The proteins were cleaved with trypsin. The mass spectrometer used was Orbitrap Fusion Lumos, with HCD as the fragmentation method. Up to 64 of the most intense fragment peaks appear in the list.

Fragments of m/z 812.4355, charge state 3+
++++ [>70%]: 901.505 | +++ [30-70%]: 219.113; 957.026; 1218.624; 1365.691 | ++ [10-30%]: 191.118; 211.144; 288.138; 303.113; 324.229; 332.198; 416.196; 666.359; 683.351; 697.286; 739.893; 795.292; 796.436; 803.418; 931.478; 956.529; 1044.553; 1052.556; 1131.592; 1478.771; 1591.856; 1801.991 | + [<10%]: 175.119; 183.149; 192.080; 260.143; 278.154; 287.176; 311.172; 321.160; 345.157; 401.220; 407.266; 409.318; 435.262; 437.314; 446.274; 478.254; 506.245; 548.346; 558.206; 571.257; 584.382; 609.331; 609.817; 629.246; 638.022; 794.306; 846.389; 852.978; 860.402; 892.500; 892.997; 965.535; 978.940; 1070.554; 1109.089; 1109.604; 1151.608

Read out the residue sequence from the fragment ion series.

The neutral mass of the precursor (m/z 812.4355, 3+) is 2434.285 Da.

y series, C-terminal end first, starting from the mass of water plus a proton (19.018):
y1 175.119: +156.101 = R
y? 446.274: +271.155 = a gap of unknown composition
y? 609.331: +163.057 = Y
y? 666.359: +57.028 = G
y? 803.418: +137.059 = H
y? 931.478: +128.060 = Q
y? 1044.553: +113.075 = L/I
y? 1131.592: +87.039 = S
y? 1218.624: +87.032 = S
y? 1365.691: +147.067 = F
y? 1478.771: +113.080 = L/I
y? 1591.856: +113.085 = L/I
y? 1801.991: +210.135 = perhaps L/I + P (order unknown)
Taking the last y ion from MH+ leaves 633.30 = a gap of unknown composition

b series, N-terminal end first, starting from the mass of a proton (1.007):
b2 219.113: +218.106 = perhaps A + F (order unknown)
b3 332.198: +113.085 = L/I
b? 506.245: +174.047 = perhaps S + S

b 506.245 plus y 1801.991 differs from the neutral mass plus two protons by 128.06 = Q

That gives [218.106]L[174.047]Q[210.135]LLFSSLQHGY[271.155]R; these steps do not settle the rest. L = Leu or Ile.

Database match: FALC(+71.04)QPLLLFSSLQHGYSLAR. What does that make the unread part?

218.106: FA, 218.106 by calculation
174.047: C(+71.04), 174.046 by calculation
210.135: PL, 210.137 by calculation
271.155: SLA, 271.153 by calculation
Peptide mass: 2434.283 Da (calculated).

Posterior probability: 0.90
Assigned peaks: 175.12 is y1 | 446.27 is y4 | 609.33 is y5 | 666.36 is y6 | 803.42 is y7 | 931.48 is y8 | 1044.55 is y9 | 1131.59 is y10 | 1218.62 is y11 | 609.82 is y11²⁺ | 1365.69 is y12 | 683.35 is y12²⁺ | 1478.77 is y13 | 739.89 is y13²⁺ | 1591.86 is y14 | 796.44 is y14²⁺ | 852.98 is y15²⁺ | 1801.99 is y16 | 901.51 is y16²⁺ | 965.54 is y17²⁺ | 1052.56 is y18²⁺ | 1109.09 is y19²⁺ | 219.11 is b2 | 332.20 is b3 | 506.25 is b4 | 892.50 is y16-H2O²⁺ | 893.00 is y16-NH3²⁺ | 956.53 is y17-H2O²⁺ | 957.03 is y17-NH3²⁺ | 191.12 is a2 | 183.15 is internal PL-CO | 211.14 is internal PL | 260.14 is internal LC(+71.04)-CO | 288.14 is internal LC(+71.04) | 303.11 is internal C(+71.04)Q | 324.23 is internal PLL | 416.20 is internal LC(+71.04)Q | 437.31 is internal PLLL | 584.38 is internal PLLLF